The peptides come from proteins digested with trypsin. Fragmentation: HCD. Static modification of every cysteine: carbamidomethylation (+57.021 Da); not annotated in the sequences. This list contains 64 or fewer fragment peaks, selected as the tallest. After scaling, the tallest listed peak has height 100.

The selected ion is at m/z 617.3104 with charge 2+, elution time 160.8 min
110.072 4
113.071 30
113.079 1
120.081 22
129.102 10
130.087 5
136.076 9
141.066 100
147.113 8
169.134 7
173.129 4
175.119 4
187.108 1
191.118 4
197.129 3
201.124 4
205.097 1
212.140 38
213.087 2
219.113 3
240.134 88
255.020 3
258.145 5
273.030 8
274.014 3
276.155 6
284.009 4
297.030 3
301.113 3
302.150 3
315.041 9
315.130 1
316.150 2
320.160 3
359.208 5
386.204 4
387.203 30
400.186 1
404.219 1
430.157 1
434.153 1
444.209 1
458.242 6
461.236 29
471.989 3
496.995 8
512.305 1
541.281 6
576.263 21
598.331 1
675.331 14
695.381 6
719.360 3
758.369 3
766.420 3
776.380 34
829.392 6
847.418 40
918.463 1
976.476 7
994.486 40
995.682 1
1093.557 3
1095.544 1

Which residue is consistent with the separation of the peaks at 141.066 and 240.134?
A residue mass of 99.068, that of valine (V), matches the observed gap of 99.068.

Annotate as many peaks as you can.
113.071 = a1, 120.081 = F immonium, 129.102 = y1-H2O, 130.087 = y1-NH3, 141.066 = b1, 147.113 = y1, 173.129 = TV-CO internal, 191.118 = FA-CO internal, 201.124 = TV internal, 212.140 = a2, 219.113 = FA internal, 240.134 = b2, 258.145 = y2-H2O, 276.155 = y2, 301.113 = DGQ internal, 302.150 = FAT-H2O internal, 315.130 = GQE internal, 316.150 = TVD internal, 320.160 = FAT internal, 359.208 = a3, 386.204 = y3-H2O, 387.203 = b3, 400.186 = VDGQ internal, 430.157 = DGQE internal, 444.209 = y4-NH3, 458.242 = b4, 461.236 = y4, 541.281 = b5-H2O, 576.263 = y5, 675.331 = y6, 758.369 = y7-H2O, 776.380 = y7, 847.418 = y8, 976.476 = y9-H2O, 994.486 = y9, 1093.557 = y10

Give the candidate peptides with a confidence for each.
(carb)-PVFATVDGQEK (99%)

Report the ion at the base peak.
m/z 141.066 is due to b1, that is, the first residue (P), charge 1+.

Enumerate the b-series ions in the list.
b1, b2, b3 and b4.

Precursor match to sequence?
Expected m/z 617.3091; deviation +2.0 ppm.

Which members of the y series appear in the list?
y1, y2, y4, y5, y6, y7, y8, y9 and y10.